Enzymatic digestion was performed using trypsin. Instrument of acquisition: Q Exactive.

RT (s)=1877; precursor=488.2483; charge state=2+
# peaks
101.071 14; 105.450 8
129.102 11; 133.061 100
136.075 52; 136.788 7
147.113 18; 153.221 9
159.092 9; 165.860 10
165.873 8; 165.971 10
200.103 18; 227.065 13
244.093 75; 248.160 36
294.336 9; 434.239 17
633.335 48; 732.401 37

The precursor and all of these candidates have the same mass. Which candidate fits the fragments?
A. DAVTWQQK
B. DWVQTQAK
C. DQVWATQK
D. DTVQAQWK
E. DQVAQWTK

Answer: E (DQVAQWTK). How many b and y ions does each candidate match? 1 for A, 1 for B, 4 for C, 1 for D and 6 for E.

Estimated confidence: confident
Explained peaks: [(147.113, "y1"), (248.160, "y2"), (434.239, "y3"), (633.335, "y5"), (732.401, "y6"), (244.093, "b2"), (129.102, "y1-H2O"), (227.065, "b2-NH3"), (200.103, "int(AQ)"), (101.071, "imm(Q)"), (159.092, "imm(W)")]